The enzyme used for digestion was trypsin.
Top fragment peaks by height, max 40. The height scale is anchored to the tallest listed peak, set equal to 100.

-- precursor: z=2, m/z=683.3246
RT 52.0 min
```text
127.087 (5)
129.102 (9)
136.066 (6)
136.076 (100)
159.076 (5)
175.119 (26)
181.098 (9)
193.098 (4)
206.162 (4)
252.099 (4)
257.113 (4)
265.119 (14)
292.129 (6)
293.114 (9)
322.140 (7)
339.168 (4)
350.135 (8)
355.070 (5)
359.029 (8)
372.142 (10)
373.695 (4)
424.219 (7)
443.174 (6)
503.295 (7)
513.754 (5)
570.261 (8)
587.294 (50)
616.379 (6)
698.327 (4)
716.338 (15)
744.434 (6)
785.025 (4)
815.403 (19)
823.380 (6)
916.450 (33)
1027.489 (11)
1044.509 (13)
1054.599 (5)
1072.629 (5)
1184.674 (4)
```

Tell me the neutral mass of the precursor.
1364.635 Da [(m/z − 1.00728) × 2].

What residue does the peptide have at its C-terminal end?
Arginine [R].

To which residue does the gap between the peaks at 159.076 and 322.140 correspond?
The residue matching the gap of 163.064 is tyrosine (Y), residue mass 163.063.

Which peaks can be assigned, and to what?
m/z 175.119: y1 +R
m/z 587.294: y4 +PWE
m/z 716.338: y5 +E
m/z 815.403: y6 +V
m/z 916.450: y7 +T
m/z 1044.509: y8 +Q
m/z 159.076: b2 +TG
m/z 322.140: b3 +Y
m/z 570.261: y4-NH3
m/z 698.327: y5-H2O
m/z 1027.489: y8-NH3
m/z 513.754: y8-H2O²⁺
m/z 292.129: int(YQ)
m/z 136.076: imm. Y

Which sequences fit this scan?
TGYQTVEPWER (prob. 99%)

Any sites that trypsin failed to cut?
No site was missed.

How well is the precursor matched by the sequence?
That is an error of -1.0 ppm, since the calculated m/z is 683.3253.

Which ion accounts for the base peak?
Ion imm. Y is the peak at m/z 136.076: the immonium ion of tyrosine.

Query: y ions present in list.
y1, y4, y5, y6, y7 and y8.